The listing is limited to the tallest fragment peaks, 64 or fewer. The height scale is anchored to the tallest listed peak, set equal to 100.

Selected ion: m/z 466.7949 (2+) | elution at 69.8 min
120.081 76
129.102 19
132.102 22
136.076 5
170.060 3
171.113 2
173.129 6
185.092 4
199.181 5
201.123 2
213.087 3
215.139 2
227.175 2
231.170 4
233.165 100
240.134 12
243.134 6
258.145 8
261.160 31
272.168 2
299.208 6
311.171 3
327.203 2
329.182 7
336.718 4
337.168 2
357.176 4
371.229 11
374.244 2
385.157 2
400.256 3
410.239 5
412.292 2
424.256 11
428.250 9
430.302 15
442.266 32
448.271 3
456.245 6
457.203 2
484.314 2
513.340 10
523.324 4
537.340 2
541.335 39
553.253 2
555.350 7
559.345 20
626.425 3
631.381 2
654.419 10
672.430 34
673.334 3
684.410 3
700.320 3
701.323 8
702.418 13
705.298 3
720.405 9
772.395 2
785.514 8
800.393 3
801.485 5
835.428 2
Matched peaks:
ion	m/z
y1	132.102
y2	231.170
y4	430.302
y5	559.345
y6	672.430
y6(2+)	336.718
y7	785.514
b2	261.160
b3	374.244
b5	631.381
b6	702.418
b7	801.485
y4-H2O	412.292
y5-H2O	541.335
y6-H2O	654.419
b6-H2O	684.410
a2	233.165
internal-AV	171.113
internal-LI-CO	199.181
internal-IE-CO	215.139
internal-LI	227.175
internal-EK-H2O	240.134
internal-IE	243.134
internal-EK	258.145
internal-KAV	299.208
internal-EKA-H2O	311.171
internal-EKA	329.182
internal-IEK	371.229
internal-EKAV	428.250
internal-IEKA	442.266
internal-LIEK	484.314
imm(F)	120.081
Suggested sequence: FLIEKAVI
Certainty: 0.99
PTMs: none; Explained intensity: 77%; Bond coverage: 7 of 7; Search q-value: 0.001; Precursor neutral mass: 931.575 Da

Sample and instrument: Material from Homo sapiens was analysed. The sample: extract: HLA-I bound peptides (immunoprecipitation). No protease digestion was performed before the peptides were measured. Fragmentation: HCD; instrument: Orbitrap Fusion Lumos.